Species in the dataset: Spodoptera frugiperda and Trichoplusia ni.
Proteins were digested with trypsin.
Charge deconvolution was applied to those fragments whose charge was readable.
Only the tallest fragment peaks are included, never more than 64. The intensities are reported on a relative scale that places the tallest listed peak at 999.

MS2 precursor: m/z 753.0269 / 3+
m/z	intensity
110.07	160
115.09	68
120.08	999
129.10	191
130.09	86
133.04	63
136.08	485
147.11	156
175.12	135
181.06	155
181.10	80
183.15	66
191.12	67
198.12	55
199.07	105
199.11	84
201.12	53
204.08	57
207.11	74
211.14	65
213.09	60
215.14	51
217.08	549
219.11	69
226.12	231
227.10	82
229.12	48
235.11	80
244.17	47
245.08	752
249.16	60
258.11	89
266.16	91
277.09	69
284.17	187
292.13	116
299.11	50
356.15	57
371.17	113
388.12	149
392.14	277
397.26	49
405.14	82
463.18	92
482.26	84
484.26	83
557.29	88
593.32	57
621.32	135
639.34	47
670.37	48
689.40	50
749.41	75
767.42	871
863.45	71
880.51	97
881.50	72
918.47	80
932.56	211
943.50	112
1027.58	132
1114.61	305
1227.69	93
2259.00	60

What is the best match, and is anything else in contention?
DEFAYQEM[Oxidation]ISFLPLC[Carbamidomethyl]LHK
How sure: very high

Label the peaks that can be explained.
y(1) +K 147.11
y(2) +H 284.17
y(3) +L 397.26
y(4) +C[Carbamidomethyl] 557.29
y(5) +L 670.37
y(6) +P 767.42
y(7) +L 880.51
y(8) +F 1027.58
y(9) +S 1114.61
y(10) +I 1227.69
b(2) +DE 245.08
b(3) +F 392.14
b(4) +A 463.18
y(1)-H2O 129.10
y(1)-NH3 130.09
y(2)-H2O 266.16
a(2) 217.08
internal-LP-CO 183.15
internal-FA-CO 191.12
internal-IS 201.12
internal-LP 211.14
internal-FA 219.11
internal-QE 258.11
internal-EM[Oxidation] 277.09
internal-YQ 292.13
internal-PLC[Carbamidomethyl] 371.17
internal-QEM[Oxidation] 405.14
internal-LPLC[Carbamidomethyl] 484.26
internal-PLC[Carbamidomethyl]LH 621.32
imm H 110.07
imm F 120.08
imm C(cam) 133.04
imm Y 136.08

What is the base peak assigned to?
The ion imm F gives the peak at m/z 120.08; it corresponds to the immonium ion of phenylalanine.

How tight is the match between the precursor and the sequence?
The theoretical m/z is 753.0271, which gives an error of -0.3 ppm.